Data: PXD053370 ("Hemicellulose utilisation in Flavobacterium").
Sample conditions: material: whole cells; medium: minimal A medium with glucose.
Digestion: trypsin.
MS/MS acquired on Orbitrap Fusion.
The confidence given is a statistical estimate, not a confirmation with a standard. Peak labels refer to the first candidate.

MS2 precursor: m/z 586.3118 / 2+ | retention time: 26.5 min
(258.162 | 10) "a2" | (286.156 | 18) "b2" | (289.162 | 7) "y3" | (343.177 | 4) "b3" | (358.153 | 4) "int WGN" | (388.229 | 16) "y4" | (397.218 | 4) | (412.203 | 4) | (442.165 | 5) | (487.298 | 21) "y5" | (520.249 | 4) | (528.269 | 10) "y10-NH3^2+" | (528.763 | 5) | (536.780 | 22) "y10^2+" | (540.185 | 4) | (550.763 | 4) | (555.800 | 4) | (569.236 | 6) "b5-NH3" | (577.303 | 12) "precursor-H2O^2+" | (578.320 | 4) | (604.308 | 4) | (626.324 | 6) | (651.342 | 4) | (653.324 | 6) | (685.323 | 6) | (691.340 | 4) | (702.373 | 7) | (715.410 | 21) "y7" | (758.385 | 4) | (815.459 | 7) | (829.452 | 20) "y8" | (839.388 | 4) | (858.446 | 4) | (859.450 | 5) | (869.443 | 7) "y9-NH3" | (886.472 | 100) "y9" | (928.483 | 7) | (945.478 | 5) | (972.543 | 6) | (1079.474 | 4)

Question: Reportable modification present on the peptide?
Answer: Modifications to report: none.

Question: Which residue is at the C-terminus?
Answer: That is arginine (R).

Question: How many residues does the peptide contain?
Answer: Length: 11 residues.

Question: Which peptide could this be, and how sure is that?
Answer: VWGNEVVVGGR, near certain